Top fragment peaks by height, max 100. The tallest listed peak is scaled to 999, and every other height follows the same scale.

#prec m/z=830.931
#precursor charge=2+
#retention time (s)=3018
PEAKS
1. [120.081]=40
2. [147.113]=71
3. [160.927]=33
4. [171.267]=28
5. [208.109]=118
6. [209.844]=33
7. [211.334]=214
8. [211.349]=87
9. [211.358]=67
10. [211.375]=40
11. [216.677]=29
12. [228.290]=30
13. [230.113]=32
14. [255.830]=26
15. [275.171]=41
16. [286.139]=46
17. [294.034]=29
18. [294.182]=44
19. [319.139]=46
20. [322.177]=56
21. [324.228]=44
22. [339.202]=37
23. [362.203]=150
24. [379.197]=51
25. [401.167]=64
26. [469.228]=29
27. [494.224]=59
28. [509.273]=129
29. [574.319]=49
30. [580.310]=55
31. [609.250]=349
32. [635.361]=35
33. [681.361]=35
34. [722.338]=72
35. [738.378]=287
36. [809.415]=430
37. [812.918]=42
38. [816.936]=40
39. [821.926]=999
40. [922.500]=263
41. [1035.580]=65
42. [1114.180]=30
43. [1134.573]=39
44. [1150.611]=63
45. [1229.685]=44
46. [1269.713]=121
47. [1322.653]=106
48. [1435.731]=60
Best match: QPIGDDLLAGTAFSQK
Chance of being right: 0.99
Modifications: none; Elemental formula: C73H117N19O25; Monoisotopic mass: 1659.8468 Da; Explained intensity: 76%; Bond coverage: 13 of 15; Precursor neutral mass: 1659.847 Da; Order not fixed by the main ion series: Q1-P2, G4-D5
Assigned peaks: 120.08 [immonium F], 147.11 [y_1], 208.11 [b_2-18], 230.11 [int. AGT], 275.17 [y_2], 286.14 [int. IGD], 322.18 [b_3-17], 339.20 [b_3], 362.20 [y_3], 379.20 [b_4-17], 401.17 [int. IGDD], 494.22 [b_5-17], 509.27 [y_4], 580.31 [y_5], 609.25 [b_6-17], 681.36 [y_6], 722.34 [b_7-17], 738.38 [y_7], 809.42 [y_8], 821.93 [precursor-18^2+], 922.50 [y_9], 1035.58 [y_10], 1134.57 [b_12-18], 1150.61 [y_11], 1322.65 [y_13], 1435.73 [y_14]

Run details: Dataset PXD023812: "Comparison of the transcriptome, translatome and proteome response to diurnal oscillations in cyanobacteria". The sample originates from Synechocystis sp. PCC 6803 substr. GT-I. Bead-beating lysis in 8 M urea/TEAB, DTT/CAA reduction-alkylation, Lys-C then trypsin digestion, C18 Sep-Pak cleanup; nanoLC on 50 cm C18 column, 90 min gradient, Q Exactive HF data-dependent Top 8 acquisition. Experimental condition: strain: PCC 6803 substrain GT-I; material: cells; medium: BG-11; setting: turbidostat photobioreactor, artificial day-night light regime, 7% CO2. Peptides were produced with trypsin as the protease. The fragmentation method was HCD, and the measurements were made on Q Exactive HF.